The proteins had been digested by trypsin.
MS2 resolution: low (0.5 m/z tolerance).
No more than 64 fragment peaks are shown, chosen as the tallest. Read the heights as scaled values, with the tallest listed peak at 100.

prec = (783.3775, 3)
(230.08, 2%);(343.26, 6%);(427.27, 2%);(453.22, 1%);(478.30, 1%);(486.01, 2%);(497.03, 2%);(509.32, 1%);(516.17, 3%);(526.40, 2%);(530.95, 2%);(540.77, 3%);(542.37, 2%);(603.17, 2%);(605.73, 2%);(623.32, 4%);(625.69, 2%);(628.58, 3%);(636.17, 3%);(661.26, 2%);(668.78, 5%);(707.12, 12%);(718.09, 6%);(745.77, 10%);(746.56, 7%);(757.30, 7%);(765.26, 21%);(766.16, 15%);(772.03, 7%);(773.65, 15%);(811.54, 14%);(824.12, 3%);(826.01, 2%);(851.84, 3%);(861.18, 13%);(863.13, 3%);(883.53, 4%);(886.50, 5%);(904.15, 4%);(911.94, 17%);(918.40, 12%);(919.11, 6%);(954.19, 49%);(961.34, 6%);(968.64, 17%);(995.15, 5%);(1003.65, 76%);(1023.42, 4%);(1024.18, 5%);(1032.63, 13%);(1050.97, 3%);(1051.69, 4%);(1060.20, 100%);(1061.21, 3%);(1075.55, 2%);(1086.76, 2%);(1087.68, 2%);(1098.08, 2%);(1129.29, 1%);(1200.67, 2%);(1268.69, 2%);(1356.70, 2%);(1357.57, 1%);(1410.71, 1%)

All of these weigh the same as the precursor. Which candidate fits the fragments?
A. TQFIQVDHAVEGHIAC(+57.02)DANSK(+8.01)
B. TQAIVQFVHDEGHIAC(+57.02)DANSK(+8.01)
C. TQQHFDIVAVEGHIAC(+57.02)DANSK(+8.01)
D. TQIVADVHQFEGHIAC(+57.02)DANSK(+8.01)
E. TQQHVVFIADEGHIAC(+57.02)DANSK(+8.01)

Pick D, TQIVADVHQFEGHIAC(+57.02)DANSK(+8.01). Matched b and y fragment ions: 13 for A, 15 for B, 14 for C, 22 for D and 14 for E.

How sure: 99%
Fragment annotation:
  230.08 b2+
  343.26 b3+
  427.27 y4+
  540.77 y10++
  542.37 y5+
  628.58 b6+
  707.12 y19+++
  773.65 y7+
  811.54 y14++
  824.12 b15++
  861.18 y15++
  886.50 y8+
  904.15 b16++
  918.40 y16++
  954.19 y17++
  1003.65 y18++
  1023.42 y9+
  1060.20 y19++
  1268.69 b11+
  1356.70 y12+
  1357.57 y12+ isotope